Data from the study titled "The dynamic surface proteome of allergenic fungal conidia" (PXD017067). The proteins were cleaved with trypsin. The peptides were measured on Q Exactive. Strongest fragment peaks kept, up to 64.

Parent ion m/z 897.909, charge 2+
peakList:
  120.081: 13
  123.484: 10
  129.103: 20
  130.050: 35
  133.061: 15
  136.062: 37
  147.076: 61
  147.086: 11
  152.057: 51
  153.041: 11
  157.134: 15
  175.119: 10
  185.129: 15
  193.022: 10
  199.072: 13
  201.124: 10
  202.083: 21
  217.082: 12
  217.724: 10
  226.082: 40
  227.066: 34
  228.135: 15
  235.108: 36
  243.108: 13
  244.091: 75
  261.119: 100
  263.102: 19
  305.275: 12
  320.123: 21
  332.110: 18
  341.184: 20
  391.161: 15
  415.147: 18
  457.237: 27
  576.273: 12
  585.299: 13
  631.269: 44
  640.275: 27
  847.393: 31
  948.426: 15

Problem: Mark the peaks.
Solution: 147.076 (y1), 261.119 (y2), 263.102 (b2), 320.123 (b3), 391.161 (b4), 576.273 (b6), 847.393 (b9), 640.275 (b13^2), 130.050 (y1-17), 243.108 (y2-18), 244.091 (y2-17), 631.269 (b13-18^2), 235.108 (a2), 157.134 (int AI-28), 185.129 (int AI), 199.072 (int TD-18), 201.124 (int VT), 217.082 (int TD), 228.135 (int IN), 332.110 (int TDD), 120.081 (F immonium)

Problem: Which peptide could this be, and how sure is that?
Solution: DFGAKGDGVTDDTAAINQ [0.99]

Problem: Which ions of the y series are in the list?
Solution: y1 and y2.

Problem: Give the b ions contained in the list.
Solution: b2, b3, b4, b6, b9 and b13.

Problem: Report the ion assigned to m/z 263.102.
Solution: Assignment for m/z 263.102: b2, i.e. the first 2 residues (DF), charge 1+.

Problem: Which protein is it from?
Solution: Exo-beta-1,3-glucanase Exg0 (AFUA_1G14450, E9R226, Aspergillus fumigatus), residues 72 to 89.